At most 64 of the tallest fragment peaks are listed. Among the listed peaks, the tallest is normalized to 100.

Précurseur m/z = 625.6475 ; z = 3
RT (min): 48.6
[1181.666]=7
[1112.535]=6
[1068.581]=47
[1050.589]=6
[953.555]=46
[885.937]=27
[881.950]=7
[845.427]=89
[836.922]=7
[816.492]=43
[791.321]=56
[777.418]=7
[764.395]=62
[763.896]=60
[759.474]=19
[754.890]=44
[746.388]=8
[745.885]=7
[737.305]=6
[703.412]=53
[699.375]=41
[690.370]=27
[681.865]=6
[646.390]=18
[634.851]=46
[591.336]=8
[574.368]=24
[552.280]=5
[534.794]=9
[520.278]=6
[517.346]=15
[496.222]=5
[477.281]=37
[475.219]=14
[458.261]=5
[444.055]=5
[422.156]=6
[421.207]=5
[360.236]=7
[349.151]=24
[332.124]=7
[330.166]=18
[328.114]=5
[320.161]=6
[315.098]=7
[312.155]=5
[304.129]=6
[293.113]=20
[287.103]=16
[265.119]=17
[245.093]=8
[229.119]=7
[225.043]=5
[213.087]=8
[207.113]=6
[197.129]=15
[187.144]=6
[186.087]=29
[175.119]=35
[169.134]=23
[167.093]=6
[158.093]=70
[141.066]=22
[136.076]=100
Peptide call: NAYEESLDHLETLK(+57.02)R - tentative; else NAYEESLDH(+57.02)LETLKR - speculative; else NAYEESLDHLE(+57.02)TLKR - speculative
Protein's organism: Mus musculus; Neutral mass: 1873.921 Da
Assignments (top candidate): {"136.076": "immonium Y", "158.093": "a2", "175.119": "y1", "186.087": "b2", "229.119": "internal-LD", "265.119": "internal-YE-CO", "293.113": "internal-YE", "312.155": "internal-ESL-H2O", "330.166": "internal-ESL", "332.124": "b3-NH3", "349.151": "b3", "360.236": "y2", "422.156": "internal-YEE", "477.281": "y7++", "534.794": "y8++", "574.368": "y4", "591.336": "y9++", "634.851": "y10++", "690.370": "y11-H2O++", "699.375": "y11++", "703.412": "y5", "754.890": "y12-H2O++", "763.896": "y12++", "764.395": "y12++ M+1", "816.492": "y6", "845.427": "y13++", "953.555": "y7", "1068.581": "y8", "1181.666": "y9"}

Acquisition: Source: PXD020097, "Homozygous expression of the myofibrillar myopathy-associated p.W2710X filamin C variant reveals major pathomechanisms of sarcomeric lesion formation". The analysed material came from Mus musculus. The study examines homozygous knock-in mice carrying the myofibrillar myopathy-associated filamin C p.W2711X truncation to uncover mechanisms of sarcomeric lesion formation. Type I and type II fibers were laser-microdissected from soleus muscle of homozygous and wild-type mice and compared by label-free spectral-counting proteomics. Sample conditions: material: soleus muscle fiber sarcoplasm, laser-microdissected; extract: tryptic digest. The peptides result from digestion with trypsin. Source instrument: Q Exactive.